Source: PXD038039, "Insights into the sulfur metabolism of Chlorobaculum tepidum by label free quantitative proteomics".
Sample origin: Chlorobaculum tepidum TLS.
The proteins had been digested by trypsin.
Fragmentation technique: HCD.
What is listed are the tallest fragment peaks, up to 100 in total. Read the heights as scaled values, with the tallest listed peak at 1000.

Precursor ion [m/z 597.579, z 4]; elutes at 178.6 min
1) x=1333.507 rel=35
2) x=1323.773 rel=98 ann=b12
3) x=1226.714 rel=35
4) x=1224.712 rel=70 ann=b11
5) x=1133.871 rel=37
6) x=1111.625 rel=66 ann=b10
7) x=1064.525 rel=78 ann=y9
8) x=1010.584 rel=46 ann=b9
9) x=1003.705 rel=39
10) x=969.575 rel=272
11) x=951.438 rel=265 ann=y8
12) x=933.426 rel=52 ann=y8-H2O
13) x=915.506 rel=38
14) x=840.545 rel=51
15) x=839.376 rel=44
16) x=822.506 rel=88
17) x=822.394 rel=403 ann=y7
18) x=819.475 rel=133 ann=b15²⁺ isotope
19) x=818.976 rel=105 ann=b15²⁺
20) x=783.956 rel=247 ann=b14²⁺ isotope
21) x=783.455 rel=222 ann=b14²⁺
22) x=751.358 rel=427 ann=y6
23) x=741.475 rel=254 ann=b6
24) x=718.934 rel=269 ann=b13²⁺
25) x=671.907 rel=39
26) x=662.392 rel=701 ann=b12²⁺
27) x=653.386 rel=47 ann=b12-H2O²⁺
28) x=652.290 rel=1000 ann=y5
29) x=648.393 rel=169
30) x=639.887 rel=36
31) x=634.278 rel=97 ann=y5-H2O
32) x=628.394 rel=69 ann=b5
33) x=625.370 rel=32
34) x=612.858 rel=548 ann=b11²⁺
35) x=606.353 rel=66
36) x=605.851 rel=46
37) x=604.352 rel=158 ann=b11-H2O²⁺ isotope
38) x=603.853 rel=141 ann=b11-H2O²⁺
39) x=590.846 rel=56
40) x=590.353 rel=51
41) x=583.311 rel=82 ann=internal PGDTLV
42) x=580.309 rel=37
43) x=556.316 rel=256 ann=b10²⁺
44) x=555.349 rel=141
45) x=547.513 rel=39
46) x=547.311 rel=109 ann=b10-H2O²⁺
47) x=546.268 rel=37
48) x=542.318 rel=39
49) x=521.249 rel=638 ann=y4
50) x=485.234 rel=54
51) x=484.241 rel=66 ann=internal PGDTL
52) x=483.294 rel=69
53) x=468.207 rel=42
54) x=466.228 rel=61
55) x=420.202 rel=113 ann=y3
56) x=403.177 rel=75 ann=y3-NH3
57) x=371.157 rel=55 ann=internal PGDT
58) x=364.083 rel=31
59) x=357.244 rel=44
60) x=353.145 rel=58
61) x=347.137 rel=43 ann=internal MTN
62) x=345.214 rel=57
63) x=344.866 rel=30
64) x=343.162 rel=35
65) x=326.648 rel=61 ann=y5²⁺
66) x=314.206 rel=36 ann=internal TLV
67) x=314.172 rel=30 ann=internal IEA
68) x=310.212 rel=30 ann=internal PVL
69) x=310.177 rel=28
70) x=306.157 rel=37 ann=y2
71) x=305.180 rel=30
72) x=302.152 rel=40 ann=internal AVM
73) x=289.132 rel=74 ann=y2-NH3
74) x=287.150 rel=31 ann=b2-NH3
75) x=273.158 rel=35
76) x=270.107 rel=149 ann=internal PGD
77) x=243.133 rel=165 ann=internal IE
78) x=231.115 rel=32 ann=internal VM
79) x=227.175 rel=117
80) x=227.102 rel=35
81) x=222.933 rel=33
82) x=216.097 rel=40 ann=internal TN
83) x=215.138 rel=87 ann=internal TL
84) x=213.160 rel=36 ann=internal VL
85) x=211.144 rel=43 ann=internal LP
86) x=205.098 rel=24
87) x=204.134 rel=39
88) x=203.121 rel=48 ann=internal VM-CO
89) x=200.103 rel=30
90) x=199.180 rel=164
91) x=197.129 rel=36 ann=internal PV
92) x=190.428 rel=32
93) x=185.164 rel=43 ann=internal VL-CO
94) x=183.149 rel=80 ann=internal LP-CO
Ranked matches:
  FRKPVLPGDTLVIEAVMTNMR [high]
Modified residues: none; Chemical formula: C106H179N29O29S2; Calculated monoisotopic mass: 2386.2865 Da; Matched intensity: 76%; Bond coverage: 13 of 20; Source protein: Bifunctional enzyme LpxC/FabZ (lpxC/fabZ, Q8KBX0); Residues: 416-436; Order not fixed by the main ion series: F1-V5, P7-D9, M20-R21